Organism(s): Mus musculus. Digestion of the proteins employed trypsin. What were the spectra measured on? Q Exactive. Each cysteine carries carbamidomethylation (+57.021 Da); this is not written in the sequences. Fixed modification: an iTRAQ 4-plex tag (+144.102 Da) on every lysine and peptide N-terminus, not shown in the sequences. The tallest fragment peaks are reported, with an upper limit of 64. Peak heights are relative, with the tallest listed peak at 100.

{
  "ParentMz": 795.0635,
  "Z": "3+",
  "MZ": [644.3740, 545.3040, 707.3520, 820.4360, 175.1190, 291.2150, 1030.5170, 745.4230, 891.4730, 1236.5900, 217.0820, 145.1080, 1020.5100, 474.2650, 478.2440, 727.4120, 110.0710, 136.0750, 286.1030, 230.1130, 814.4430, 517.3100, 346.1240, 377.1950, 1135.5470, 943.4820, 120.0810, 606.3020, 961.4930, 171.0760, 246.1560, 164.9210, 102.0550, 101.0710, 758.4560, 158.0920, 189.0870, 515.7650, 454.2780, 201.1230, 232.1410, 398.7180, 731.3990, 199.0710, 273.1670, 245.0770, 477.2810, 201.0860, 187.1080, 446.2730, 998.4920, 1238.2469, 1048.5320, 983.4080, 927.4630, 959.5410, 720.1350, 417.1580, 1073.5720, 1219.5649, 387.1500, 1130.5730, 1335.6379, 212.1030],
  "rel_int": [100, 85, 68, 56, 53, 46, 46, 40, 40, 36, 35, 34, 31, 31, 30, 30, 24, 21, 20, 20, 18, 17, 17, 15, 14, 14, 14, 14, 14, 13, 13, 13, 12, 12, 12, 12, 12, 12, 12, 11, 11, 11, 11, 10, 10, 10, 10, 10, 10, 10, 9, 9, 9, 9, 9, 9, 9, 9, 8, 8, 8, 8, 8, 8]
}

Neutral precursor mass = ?
By the relation M = (m/z − 1.00728) × 3, M is 2382.169 Da.

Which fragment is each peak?
175.12: y1, 246.16: y2, 377.20: y3, 478.24: y4, 606.30: y5, 707.35: y6, 820.44: y7, 891.47: y8, 1020.51: y9, 1135.55: y10, 1236.59: y11, 474.27: b3, 545.30: b4, 644.37: b5, 745.42: b6, 961.49: b8, 1048.53: b9, 158.09: y1-NH3, 1219.56: y11-NH3, 727.41: b6-H2O, 814.44: b7-H2O, 943.48: b8-H2O, 1030.52: b9-H2O, 446.27: a3, 517.31: a4, 171.08: TS-H2O internal, 187.11: SV internal, 189.09: TS internal, 199.07: SE-H2O internal, 201.09: EA internal, 201.12: VT internal, 212.10: TQ-H2O internal, 217.08: SE internal, 230.11: TQ internal, 245.08: DE internal, 346.12: TDE internal, 101.07: Q immonium, 102.06: E immonium, 145.11: intact tag

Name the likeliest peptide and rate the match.
LSEAVTSESVTDEAITQTMAR
Posterior probability: 99%
Competing matches: none

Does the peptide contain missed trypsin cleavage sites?
The peptide contains none.

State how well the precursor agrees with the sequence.
Against the calculated m/z of 795.0641, the error is -0.8 ppm.

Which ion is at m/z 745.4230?
The peak at m/z 745.4230 belongs to b6, i.e. the first 6 residues (LSEAVT), charge 1+.